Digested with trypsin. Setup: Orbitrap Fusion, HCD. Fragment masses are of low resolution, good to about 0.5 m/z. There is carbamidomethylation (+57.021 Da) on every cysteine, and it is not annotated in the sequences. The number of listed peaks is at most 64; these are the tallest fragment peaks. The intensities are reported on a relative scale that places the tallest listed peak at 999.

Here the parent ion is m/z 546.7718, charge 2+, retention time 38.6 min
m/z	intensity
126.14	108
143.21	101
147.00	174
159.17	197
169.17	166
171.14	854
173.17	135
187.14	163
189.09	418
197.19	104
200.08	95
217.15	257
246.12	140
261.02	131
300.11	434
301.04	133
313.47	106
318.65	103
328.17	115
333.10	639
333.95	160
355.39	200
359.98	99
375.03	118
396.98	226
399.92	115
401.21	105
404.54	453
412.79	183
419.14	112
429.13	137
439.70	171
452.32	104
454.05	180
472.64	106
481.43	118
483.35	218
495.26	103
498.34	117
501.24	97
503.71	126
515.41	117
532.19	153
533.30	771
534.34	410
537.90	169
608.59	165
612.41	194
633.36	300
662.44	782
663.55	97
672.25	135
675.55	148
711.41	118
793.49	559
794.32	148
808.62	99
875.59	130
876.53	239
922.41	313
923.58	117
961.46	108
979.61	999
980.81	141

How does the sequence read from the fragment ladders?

Precursor record: m/z 546.7718 | charge 2+ | neutral mass 1091.529 Da.

y ladder as read from the C-terminus, with water plus a proton (19.018) as the base:
y2 246.12: +227.10 = a gap consistent with A + R, or K/Q + V, or L/I + N
y3 333.10: +86.98 = S
y5 533.30: +200.20 = a gap consistent with A + E, or L/I + S, or T + V
y6 662.44: +129.14 = E
y7 793.49: +131.05 = M
y8 922.41: +128.92 = E
y9 979.61: +57.20 = G
From: last y ion; to: whole peptide (MH+); difference: 112.93 = L/I

b ions read from the N-terminal end; the starting point is a proton (1.007):
b2 171.14: +170.13 = a gap consistent with A + V, or G + L/I
b3 300.11: +128.97 = E

What the steps support is LGEME[gap 200.20]S[gap 227.10]; they leave the rest open. Read L as L or I.

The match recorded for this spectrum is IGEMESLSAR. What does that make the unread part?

SL weighs 200.116, for the gap of 200.20.
AR weighs 227.138, for the gap of 227.10.
Its calculated mass is 1091.528 Da, and the precursor gives 1091.529.

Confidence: 0.99
Fragment matches: 143.21 is a(2) | 171.14 is b(2) | 246.12 is y(2) | 300.11 is b(3) | 333.10 is y(3) | 533.30 is y(5) | 537.90 is p-H2O²⁺ | 662.44 is y(6) | 663.55 is y(6) 13C | 793.49 is y(7) | 794.32 is y(7) 13C | 922.41 is y(8) | 923.58 is y(8) 13C | 961.46 is y(9)-H2O | 979.61 is y(9)